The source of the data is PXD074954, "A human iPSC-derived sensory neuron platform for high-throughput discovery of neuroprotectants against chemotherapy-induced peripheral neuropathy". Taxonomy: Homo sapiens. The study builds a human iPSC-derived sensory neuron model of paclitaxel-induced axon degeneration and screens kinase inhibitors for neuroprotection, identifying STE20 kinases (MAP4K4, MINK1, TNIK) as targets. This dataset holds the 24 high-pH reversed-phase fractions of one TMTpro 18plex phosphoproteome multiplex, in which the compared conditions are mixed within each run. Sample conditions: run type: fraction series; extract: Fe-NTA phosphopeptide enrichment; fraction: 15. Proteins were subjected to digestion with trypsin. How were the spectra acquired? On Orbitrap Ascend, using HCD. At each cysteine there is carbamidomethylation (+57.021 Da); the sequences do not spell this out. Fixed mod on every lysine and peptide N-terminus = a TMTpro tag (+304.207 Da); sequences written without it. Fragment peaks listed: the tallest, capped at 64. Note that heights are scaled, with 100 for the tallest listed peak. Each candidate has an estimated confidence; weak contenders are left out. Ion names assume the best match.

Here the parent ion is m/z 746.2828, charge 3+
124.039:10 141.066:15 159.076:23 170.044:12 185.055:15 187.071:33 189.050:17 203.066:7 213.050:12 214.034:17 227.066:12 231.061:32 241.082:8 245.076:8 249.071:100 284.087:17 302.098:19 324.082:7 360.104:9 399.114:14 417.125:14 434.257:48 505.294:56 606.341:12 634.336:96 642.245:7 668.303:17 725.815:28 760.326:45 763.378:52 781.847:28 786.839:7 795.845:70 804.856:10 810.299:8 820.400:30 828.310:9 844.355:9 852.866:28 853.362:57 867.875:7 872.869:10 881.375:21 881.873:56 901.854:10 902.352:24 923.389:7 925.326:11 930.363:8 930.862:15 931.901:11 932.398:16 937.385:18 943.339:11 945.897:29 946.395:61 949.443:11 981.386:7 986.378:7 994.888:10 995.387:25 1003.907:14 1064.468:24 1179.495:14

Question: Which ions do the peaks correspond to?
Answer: 249.071 = y2, 434.257 = b1, 505.294 = b2, 634.336 = b3, 763.378 = b4, 820.400 = b5, 949.443 = b6, 1064.468 = b7, 1179.495 = b8, 668.303 = b9++, 725.815 = b10++, 901.854 = b13++, 930.363 = b14++, 994.888 = b15++, 231.061 = y2-H2O, 360.104 = y3-H2O, 417.125 = y4-H2O, 760.326 = b11-H3PO4++, 795.845 = b12-H3PO4++, 852.866 = b13-H3PO4++, 881.375 = b14-H3PO4++, 945.897 = b15-H3PO4++, 986.378 = b15-NH3++, 606.341 = a3, 159.076 = internal EG-CO, 187.071 = internal EG, 227.066 = internal ED-H2O, 245.076 = internal ED, 284.087 = internal GED-H2O, 302.098 = internal GED, 930.862 = b14++ isotope, 946.395 = b15-H3PO4++ isotope

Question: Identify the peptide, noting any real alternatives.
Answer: {"EAEEGEDDRDS[+79.9663]ANGEDD": 0.99}

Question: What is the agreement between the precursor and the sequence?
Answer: Calculation gives m/z 746.2823, hence an error of +0.7 ppm.

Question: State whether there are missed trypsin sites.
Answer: The number of missed sites is 1: after R9.

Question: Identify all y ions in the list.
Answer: y2.